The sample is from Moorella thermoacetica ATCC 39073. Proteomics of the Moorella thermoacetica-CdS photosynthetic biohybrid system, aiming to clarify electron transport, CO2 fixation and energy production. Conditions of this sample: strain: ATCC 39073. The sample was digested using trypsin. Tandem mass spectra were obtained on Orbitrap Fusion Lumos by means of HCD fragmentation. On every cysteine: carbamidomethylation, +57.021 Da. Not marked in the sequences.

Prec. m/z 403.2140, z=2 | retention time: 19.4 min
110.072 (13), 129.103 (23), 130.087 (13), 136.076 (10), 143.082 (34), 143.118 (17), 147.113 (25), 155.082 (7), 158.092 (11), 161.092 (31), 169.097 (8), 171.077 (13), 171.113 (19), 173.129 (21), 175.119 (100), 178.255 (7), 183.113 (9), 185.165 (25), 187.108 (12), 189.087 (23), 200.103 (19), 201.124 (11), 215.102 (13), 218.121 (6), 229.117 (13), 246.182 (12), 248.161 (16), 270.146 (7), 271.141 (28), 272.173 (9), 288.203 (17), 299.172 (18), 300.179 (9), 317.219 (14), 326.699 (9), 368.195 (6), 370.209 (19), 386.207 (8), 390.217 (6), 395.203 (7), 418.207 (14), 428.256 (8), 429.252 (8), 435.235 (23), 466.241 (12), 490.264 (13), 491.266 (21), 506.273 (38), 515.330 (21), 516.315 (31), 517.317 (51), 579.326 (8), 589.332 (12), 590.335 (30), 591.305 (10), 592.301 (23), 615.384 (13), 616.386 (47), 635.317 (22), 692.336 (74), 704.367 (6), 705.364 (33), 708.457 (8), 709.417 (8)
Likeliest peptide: LGEAPYR
Match probability: 99%
PTMs: none | Molecular formula: C36H56N10O11 | Calculated mass: 804.4130 Da | Mass error: +0.6 ppm | Cleavages seen: 5 of 6
Peaks accounted for: 175.119 = y1, 692.336 = y6, 506.273 = y4, 435.235 = y3, 635.317 = y5, 171.113 = b2, 143.118 = a2, 418.207 = y3-NH3, 158.092 = y1-NH3, 136.076 = Y immonium